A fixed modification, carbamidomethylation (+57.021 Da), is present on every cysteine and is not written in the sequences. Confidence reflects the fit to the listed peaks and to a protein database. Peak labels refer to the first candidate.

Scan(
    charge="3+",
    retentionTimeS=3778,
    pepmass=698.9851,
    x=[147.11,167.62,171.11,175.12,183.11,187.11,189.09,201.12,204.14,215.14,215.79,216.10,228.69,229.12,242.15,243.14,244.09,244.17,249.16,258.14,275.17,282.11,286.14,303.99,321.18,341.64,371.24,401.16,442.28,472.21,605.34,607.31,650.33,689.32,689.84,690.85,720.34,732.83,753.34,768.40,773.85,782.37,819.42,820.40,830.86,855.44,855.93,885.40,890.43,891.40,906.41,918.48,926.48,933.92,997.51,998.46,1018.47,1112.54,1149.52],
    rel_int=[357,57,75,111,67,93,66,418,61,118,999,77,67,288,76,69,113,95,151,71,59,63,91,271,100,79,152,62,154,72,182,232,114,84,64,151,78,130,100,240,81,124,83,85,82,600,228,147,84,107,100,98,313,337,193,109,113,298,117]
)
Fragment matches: 1018.47 (y(8)+); 1149.52 (y(9)+); 689.32 (y(11)++); 732.83 (y(12)++); 782.37 (y(13)++); 933.92 (y(16)++); 998.46 (y(17)++); 229.12 (b(2)+); 216.10 (y(2)-H2O+); 773.85 (y(13)-NH3++); 201.12 (a(2)+)
Top candidate: VESTDVSDLMHQYREASQ
Match confidence: 90%
Other contenders: -
Molecular formula: C86H135N25O34S | Error: +0.5 ppm | Bonds covered: 7 of 17 | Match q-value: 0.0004 | Observed mass: 2093.933 Da

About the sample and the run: The biological source of the sample is Bos taurus. Conditions of this sample: material: testes parenchyma. The proteins underwent trypsin digestion. Measured on Q Exactive (HCD).